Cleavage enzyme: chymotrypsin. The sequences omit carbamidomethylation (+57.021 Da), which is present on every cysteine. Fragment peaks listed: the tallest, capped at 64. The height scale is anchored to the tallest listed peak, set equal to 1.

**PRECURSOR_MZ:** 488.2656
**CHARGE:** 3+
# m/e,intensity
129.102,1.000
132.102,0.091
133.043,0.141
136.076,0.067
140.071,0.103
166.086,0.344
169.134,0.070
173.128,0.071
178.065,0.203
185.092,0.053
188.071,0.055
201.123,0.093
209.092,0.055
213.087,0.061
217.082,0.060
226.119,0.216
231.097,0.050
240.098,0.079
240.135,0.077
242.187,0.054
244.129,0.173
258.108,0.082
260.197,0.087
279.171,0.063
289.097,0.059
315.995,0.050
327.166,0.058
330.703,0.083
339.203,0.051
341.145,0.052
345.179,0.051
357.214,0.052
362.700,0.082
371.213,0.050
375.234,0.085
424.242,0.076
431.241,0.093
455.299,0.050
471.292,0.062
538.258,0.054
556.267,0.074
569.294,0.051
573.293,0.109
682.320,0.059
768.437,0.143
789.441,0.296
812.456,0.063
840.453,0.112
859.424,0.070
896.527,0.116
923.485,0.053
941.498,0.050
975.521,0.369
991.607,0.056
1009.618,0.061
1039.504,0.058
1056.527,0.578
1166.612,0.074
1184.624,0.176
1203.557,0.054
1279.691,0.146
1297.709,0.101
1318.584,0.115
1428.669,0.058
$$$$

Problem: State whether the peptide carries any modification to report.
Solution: No, none to report.

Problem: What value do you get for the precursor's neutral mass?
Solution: (m/z − 1.00728) × 3 = 1461.775 Da.

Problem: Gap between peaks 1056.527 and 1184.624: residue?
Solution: The spacing of 128.097 matches lysine (K), whose residue mass is 128.095.

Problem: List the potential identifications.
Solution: CQKRPVATDKLF
ID confidence: 99%

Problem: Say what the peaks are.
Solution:
  133.043 a1
  166.086 y1
  279.171 y2
  289.097 b2
  327.166 b5-NH3²⁺
  345.179 int. TDK
  357.214 int. DKL
  556.267 b4-NH3
  573.293 b4
  812.456 a7
  840.453 b7
  923.485 b8-H2O
  941.498 b8
  1039.504 b9-NH3
  1056.527 b9
  1166.612 b10-H2O
  1184.624 b10
  1279.691 b11-H2O
  1297.709 b11

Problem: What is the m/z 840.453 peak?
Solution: m/z 840.453, ion b7, the first 7 residues (CQKRPVA), charge 1+.